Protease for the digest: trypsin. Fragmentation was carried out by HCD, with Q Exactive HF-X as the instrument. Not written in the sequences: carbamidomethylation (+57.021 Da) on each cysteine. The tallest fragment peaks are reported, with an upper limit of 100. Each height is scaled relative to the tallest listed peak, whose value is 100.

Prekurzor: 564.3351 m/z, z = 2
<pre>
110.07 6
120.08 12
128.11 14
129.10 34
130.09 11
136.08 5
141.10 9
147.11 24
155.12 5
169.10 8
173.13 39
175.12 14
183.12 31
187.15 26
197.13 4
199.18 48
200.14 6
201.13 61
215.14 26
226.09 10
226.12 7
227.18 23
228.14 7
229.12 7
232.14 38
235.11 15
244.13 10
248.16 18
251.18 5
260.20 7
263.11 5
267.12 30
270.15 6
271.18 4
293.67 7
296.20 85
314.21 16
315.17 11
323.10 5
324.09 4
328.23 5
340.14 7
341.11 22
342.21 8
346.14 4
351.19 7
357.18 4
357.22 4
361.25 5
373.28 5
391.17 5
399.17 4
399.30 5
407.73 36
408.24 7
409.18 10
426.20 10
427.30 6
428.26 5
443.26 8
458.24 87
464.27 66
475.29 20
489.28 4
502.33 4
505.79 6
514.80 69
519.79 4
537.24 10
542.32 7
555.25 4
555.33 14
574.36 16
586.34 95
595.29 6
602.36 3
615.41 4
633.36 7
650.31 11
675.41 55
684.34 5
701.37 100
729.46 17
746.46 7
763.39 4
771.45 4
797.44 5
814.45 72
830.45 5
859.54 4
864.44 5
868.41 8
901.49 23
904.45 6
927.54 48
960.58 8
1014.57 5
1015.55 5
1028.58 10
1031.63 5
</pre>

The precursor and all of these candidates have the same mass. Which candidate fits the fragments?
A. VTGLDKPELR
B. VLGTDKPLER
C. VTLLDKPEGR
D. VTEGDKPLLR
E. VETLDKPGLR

Answer C: VTLLDKPEGR. Ion matches (b and y): 6 for A, 4 for B, 17 for C, 6 for D and 5 for E.

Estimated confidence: 99%
Assignments: y1 = 175.12; y2 = 232.14; y4 = 458.24; y5 = 586.34; y5(2+) = 293.67; y6 = 701.37; y6(2+) = 351.19; y7 = 814.45; y7(2+) = 407.73; y8 = 927.54; y8(2+) = 464.27; y9 = 1028.58; y9(2+) = 514.80; b2 = 201.13; b3 = 314.21; b4 = 427.30; b5 = 542.32; y6-17 = 684.34; y9-18(2+) = 505.79; b2-18 = 183.12; b3-18 = 296.20; a2 = 173.13; a4 = 399.30; prec-18(2+) = 555.33; internal-TL-28 = 187.15; internal-TL-18 = 197.13; internal-LL-28 = 199.18; internal-TL = 215.14; internal-LL = 227.18; internal-LD = 229.12; internal-DK = 244.13; internal-TLL = 328.23; internal-LLD = 342.21; internal-LDK = 357.22; internal-TLLD = 443.26